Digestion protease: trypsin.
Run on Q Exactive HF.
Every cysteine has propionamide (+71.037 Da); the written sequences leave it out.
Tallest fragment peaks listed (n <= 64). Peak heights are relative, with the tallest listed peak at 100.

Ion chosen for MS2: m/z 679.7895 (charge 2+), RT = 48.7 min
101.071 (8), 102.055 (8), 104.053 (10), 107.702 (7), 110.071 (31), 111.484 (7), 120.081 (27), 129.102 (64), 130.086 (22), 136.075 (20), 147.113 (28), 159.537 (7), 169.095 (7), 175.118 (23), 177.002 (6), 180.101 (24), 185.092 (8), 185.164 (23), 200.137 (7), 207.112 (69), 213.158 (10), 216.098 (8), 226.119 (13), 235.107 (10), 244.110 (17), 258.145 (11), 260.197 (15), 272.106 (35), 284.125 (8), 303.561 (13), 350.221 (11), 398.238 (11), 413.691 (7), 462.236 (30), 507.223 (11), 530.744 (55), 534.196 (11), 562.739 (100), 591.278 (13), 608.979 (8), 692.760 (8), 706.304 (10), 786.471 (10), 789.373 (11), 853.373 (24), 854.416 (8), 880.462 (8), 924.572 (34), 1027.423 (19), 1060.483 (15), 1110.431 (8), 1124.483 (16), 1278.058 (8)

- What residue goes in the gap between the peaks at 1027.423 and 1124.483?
  The residue matching the gap of 97.060 is proline (P), residue mass 97.053.

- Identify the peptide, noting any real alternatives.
  #1 SFPCFDEPAM(ox)K - 0.99

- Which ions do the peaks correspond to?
  102.06 [Imm-E] | 104.05 [Imm-M] | 120.08 [Imm-F] | 129.10 [y1-H2O] | 130.09 [y1-NH3] | 147.11 [y1] | 207.11 [a2] | 235.11 [b2] | 398.24 [y4-CH4SO] | 462.24 [y4] | 530.74 [y9-CH4SO++] | 534.20 [PCFD internal] | 562.74 [y9++] | 591.28 [y5] | 706.30 [y6] | 789.37 [y7-CH4SO] | 853.37 [y7] | 1027.42 [y8] | 1124.48 [y9]